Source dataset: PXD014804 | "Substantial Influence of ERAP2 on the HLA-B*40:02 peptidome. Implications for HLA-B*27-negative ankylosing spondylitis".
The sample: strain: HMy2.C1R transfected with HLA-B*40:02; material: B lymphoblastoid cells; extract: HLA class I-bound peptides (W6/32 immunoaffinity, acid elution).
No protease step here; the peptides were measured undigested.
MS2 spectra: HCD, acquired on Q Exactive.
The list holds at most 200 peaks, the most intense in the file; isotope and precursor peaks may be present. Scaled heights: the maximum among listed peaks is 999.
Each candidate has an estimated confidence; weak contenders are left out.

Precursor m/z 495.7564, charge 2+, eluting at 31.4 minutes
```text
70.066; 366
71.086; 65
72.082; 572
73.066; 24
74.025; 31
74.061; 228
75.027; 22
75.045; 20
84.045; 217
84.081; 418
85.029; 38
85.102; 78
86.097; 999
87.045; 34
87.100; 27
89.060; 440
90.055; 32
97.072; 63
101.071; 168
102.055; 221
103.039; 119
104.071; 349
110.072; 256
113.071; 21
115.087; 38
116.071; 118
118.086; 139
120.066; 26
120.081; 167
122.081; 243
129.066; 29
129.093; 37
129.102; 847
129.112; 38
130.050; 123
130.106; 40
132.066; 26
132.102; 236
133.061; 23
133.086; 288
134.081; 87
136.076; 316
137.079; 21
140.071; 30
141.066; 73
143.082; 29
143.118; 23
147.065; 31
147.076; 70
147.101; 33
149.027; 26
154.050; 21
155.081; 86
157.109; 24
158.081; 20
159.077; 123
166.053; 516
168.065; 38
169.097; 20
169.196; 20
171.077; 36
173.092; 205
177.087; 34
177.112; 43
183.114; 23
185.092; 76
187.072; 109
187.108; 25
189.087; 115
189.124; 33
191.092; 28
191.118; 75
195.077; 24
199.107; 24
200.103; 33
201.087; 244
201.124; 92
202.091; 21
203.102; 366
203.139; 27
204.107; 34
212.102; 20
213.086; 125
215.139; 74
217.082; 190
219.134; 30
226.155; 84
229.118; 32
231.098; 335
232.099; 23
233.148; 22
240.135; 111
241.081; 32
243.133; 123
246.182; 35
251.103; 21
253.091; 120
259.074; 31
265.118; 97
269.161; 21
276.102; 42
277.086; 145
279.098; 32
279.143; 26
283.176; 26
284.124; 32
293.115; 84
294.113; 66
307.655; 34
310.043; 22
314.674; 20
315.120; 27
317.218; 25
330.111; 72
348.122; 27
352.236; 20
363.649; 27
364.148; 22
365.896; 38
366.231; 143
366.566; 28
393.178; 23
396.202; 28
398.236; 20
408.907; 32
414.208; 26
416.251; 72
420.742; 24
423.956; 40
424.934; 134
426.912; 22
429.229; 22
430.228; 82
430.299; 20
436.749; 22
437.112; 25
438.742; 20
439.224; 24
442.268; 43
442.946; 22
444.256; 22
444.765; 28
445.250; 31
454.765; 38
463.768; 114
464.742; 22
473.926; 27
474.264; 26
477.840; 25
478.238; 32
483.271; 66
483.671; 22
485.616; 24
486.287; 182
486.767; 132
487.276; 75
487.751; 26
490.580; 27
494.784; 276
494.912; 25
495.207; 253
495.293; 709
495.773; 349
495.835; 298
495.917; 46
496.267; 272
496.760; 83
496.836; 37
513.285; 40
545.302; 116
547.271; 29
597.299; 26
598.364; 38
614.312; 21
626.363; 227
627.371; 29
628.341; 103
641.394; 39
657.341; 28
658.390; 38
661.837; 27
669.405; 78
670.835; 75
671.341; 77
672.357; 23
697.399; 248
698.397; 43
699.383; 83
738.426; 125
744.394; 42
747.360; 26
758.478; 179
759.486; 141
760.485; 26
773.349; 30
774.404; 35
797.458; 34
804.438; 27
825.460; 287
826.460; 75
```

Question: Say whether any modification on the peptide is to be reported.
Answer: Yes, the following: oxidation on M9.

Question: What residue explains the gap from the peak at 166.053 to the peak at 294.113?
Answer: The gap equals 128.060 and corresponds to glutamine (Q), which has a residue mass of 128.059.

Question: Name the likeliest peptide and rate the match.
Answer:
#1 GEARVLAQM(ox) (99%)

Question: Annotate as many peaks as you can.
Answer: 72.08 [Imm-V] | 84.05 [Imm-E-H2O] | 86.10 [Imm-L/I] | 87.10 [Imm-L/I 13C] | 101.07 [Imm-Q] | 102.06 [Imm-E] | 129.11 [Imm-R] | 159.08 [a2] | 166.05 [y1] | 187.07 [b2] | 276.10 [y2-H2O] | 277.09 [y2-NH3] | 294.11 [y2] | 348.12 [y3-NH3] | 396.20 [b4-H2O] | 414.21 [b4] | 478.24 [y4] | 598.36 [a6] | 626.36 [b6] | 627.37 [b6 13C] | 669.41 [a7] | 697.40 [b7] | 698.40 [b7 13C] | 804.44 [y7] | 825.46 [b8] | 826.46 [b8 13C]

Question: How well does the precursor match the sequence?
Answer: Theoretical m/z = 495.7555, thus error = +1.8 ppm.

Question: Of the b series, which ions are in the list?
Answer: b2, b4, b6, b7 and b8.